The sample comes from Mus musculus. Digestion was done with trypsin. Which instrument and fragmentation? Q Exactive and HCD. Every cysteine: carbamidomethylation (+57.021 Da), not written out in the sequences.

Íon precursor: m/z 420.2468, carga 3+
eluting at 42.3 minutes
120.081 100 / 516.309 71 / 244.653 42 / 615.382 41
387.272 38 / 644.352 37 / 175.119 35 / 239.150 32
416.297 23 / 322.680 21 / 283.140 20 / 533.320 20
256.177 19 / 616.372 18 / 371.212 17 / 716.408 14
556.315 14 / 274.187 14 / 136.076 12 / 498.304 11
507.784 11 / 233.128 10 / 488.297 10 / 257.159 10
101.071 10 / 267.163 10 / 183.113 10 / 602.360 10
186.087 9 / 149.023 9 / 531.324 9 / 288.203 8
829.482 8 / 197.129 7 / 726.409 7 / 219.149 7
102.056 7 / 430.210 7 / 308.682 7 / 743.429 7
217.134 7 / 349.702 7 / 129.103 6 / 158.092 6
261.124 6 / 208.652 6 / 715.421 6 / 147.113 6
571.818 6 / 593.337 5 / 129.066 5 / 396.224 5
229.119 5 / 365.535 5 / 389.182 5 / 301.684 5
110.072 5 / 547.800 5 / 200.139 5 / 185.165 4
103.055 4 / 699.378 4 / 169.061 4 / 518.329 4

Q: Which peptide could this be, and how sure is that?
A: VRPYQVELVR, 99%

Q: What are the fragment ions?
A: {"101.071": "imm. Q", "102.056": "imm. E", "120.081": "b2-NH3^2", "136.076": "imm. Y", "158.092": "y1-NH3", "175.119": "y1", "229.119": "int VE", "233.128": "int PY-CO", "239.150": "b2-NH3", "256.177": "b2", "257.159": "y2-NH3", "261.124": "int PY", "274.187": "y2", "322.680": "b5^2", "387.272": "y3", "389.182": "int PYQ", "498.304": "y4-H2O", "516.309": "y4", "571.818": "y9-NH3^2", "615.382": "y5", "644.352": "b5", "726.409": "y6-NH3"}

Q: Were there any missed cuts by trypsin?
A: No, none.

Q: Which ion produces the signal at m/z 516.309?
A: Peak m/z 516.309 -> y4: the last 4 residues (ELVR), charge 1+.

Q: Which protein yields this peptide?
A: Elongator complex protein 3 (Elp3, Q9CZX0), residues 415 to 424.

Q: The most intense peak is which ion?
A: mz=120.081; ion=b2-NH3^2; description=the first 2 residues (VR), charge 2+ after loss of ammonia